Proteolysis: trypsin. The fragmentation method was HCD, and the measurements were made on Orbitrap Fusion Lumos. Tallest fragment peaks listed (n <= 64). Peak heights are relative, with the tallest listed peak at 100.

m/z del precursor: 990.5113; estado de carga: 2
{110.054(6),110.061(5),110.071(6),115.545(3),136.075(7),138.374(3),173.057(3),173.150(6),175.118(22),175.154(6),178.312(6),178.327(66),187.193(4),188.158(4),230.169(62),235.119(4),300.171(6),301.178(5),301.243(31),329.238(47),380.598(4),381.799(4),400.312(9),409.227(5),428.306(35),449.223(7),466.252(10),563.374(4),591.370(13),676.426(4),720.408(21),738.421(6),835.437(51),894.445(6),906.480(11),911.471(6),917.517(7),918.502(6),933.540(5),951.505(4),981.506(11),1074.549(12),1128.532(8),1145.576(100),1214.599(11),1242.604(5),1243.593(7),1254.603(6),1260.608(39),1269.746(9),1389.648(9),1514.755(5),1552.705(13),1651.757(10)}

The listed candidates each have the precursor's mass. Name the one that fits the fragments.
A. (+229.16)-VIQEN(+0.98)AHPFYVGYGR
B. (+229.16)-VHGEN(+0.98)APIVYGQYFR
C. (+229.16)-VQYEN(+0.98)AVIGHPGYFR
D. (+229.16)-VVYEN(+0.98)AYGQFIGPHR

The answer is D, (+229.16)-VVYEN(+0.98)AYGQFIGPHR.

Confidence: 99%
Matched peaks:
imm(H)	110.071
imm(Y)	136.075
y1	175.118
tag ion	230.169
PH internal	235.119
a1	301.243
b1	329.238
a2	400.312
y3	409.227
b2	428.306
y4-NH3	449.223
y4	466.252
a3	563.374
b3	591.370
b4	720.408
b5	835.437
y8-NH3	894.445
b6	906.480
y8	911.471
p-H2O^2	981.506
y9	1074.549
y10	1145.576
y11-NH3	1243.593
b9	1254.603
y11	1260.608
y12	1389.648
b11	1514.755
y13	1552.705
y14	1651.757